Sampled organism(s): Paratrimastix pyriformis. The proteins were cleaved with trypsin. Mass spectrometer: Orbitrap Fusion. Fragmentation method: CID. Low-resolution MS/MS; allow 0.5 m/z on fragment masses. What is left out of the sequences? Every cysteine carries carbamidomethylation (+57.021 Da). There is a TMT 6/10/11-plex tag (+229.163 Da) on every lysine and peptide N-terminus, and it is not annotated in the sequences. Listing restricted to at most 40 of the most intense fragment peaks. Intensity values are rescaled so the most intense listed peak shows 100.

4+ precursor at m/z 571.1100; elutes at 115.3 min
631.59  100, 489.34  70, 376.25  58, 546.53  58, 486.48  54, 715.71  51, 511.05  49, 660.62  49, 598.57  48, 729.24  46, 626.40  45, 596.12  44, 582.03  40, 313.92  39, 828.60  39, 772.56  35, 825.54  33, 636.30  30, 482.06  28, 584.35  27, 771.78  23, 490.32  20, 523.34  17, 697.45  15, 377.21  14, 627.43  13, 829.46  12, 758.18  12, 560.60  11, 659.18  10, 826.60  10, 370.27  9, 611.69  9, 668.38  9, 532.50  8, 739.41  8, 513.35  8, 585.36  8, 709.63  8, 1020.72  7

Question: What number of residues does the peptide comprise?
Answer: 17 residues long.

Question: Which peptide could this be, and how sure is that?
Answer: VALALQHEAVPAILHLK
Match confidence: 0.99
Alternatives: n/a

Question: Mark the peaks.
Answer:
313.92 y3++
370.27 y4++
376.25 y1
377.21 y1 isotope
482.06 b7++
486.48 y11+++
489.34 y2
490.32 y2 isotope
511.05 y7++
513.35 b3
546.53 b8++
560.60 y8++
582.03 b9++
584.35 b4
585.36 b4 isotope
596.12 y9++
598.57 b15+++
626.40 y3
627.43 y3 isotope
631.59 b10++
636.30 b16+++
660.62 y10++
697.45 b5
715.71 b12++
729.24 y11++
739.41 y4
771.78 b13++
825.54 b6
826.60 b6 isotope
828.60 b14++
1020.72 y7

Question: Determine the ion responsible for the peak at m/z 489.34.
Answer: At m/z 489.34: y2, corresponding to the last 2 residues (LK), charge 1+.

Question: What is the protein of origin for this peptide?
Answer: Narbonolide/10-deoxymethynolide synthase PikA1 (PAPYR_8948, A0ABQ8U9J5), residues 3191 to 3207.